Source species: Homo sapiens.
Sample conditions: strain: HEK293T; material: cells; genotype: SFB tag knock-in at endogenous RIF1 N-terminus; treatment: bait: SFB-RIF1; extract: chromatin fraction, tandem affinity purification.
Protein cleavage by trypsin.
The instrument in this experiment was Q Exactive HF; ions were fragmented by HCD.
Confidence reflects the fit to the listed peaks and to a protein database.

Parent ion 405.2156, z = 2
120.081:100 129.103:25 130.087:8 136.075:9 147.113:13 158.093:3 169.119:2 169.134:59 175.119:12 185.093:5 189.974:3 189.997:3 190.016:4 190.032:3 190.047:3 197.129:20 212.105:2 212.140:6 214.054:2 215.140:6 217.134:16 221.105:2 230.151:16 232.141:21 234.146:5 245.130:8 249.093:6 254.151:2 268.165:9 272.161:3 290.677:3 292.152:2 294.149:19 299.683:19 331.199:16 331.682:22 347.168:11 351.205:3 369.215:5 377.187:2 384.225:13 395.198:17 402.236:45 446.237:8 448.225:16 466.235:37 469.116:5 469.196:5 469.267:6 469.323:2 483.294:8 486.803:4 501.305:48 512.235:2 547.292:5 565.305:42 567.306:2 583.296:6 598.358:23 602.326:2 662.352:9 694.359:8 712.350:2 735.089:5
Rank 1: FPVATM(+15.99)K
Match confidence: very strong, 99%
Modifications: oxidation on M6
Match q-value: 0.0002
Source protein: Telomere-associated protein RIF1 (RIF1, Q5UIP0)
Protein's organism: Homo sapiens
Precursor neutral mass: 808.417 Da
Peak annotations: y1 147.113; y2 294.149; y3 395.198; y4 466.235; y5 565.305; y6 662.352; y6++ 331.682; b2 245.130; y1-H2O 129.103; y1-NH3 130.087; y2-CH4SO 230.151; y3-CH4SO 331.199; y3-H2O 377.187; y4-CH4SO 402.236; y4-H2O 448.225; y5-CH4SO 501.305; y5-H2O 547.292; y6-CH4SO 598.358; y6-CH4SO++ 299.683; a2 217.134; VAT-H2O internal 254.151; PVA internal 268.165; VAT internal 272.161; PVAT internal 369.215; imm(F) 120.081